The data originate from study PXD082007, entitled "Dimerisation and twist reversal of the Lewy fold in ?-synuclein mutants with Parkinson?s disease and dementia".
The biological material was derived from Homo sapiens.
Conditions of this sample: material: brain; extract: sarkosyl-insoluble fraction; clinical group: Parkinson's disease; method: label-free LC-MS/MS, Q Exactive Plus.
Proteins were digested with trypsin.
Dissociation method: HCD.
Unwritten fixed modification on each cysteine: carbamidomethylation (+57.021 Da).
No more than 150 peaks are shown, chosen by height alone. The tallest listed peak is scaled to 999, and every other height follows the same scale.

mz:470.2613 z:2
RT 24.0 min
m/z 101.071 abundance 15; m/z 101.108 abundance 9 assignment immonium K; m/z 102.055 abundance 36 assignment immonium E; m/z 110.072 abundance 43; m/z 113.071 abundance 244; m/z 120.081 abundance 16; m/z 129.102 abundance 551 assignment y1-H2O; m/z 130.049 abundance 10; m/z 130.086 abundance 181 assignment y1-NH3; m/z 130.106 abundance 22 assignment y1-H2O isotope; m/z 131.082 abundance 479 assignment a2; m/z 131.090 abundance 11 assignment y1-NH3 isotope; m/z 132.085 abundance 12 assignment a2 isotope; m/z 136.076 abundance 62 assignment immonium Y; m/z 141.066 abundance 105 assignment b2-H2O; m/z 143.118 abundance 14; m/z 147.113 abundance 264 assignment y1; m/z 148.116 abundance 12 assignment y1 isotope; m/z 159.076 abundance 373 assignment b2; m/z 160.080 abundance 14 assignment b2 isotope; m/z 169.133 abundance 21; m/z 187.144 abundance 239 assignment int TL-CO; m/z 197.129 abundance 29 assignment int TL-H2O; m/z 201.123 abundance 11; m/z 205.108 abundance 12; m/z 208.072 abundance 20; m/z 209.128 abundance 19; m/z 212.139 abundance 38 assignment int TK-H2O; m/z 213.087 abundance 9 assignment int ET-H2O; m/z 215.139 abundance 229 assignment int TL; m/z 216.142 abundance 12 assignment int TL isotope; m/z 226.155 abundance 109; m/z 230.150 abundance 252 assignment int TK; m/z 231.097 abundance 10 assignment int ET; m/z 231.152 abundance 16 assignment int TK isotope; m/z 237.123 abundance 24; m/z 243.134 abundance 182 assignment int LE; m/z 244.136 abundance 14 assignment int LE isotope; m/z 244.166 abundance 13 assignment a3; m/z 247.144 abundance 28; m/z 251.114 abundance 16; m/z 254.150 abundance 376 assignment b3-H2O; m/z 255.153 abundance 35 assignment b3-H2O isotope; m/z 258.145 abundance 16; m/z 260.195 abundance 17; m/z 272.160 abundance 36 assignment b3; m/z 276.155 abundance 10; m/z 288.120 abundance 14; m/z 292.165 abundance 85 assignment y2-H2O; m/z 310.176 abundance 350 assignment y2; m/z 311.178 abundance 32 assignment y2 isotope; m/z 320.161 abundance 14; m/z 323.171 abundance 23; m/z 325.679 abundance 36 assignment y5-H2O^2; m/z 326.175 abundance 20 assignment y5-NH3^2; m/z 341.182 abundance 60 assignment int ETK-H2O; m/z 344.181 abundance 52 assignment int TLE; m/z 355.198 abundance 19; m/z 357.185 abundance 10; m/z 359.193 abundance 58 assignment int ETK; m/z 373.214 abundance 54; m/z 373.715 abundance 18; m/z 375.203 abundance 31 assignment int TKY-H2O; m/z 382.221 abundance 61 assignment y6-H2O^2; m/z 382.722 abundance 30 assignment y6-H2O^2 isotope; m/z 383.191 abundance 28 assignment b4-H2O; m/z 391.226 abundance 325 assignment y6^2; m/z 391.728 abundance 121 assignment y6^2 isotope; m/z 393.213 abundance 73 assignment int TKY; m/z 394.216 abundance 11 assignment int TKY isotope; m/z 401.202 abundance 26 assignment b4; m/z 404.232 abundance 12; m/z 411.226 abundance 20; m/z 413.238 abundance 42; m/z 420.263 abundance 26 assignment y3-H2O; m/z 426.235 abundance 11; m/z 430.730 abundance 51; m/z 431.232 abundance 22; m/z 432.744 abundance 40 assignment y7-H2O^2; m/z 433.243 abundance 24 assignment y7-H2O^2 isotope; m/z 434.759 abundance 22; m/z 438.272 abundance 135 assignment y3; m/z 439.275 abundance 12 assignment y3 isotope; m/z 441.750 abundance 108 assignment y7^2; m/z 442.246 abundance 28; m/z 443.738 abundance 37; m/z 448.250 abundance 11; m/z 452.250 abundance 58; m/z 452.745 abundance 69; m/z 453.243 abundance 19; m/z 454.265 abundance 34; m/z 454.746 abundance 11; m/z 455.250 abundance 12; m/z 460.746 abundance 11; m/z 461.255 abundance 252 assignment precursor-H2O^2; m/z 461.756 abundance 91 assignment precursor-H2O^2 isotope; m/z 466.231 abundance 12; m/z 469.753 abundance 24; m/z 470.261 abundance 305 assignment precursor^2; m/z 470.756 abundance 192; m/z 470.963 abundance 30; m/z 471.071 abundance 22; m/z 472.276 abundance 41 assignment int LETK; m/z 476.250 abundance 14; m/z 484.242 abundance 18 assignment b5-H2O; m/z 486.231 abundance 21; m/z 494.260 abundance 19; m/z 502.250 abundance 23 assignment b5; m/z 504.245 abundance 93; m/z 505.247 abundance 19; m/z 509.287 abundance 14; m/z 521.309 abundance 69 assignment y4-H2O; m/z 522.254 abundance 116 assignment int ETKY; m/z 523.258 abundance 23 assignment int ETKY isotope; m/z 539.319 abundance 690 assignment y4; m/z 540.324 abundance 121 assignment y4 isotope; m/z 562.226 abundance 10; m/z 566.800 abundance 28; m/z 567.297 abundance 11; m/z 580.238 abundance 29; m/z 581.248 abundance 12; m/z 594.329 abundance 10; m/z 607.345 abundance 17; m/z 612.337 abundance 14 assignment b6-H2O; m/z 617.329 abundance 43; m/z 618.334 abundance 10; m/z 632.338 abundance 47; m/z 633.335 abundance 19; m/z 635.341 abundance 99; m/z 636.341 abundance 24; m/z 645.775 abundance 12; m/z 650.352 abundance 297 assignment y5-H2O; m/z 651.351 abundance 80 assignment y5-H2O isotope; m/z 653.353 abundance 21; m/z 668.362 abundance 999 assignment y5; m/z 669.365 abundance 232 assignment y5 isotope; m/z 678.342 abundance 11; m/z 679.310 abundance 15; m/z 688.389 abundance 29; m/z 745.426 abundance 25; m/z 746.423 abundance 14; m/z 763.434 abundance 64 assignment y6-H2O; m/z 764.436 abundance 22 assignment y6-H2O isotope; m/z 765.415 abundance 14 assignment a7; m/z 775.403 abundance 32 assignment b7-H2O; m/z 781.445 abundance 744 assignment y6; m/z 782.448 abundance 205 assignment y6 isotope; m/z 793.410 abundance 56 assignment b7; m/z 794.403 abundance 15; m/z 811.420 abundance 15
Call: GTLETKYK
P(correct): 99%
PTMs: none; Chemical formula: C42H70N10O14; Error: +0.8 ppm; Cleavages seen: 7 of 7; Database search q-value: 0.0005; Species: Homo sapiens; Cleavage: one end was not made by the enzyme; Order not fixed by the main ion series: none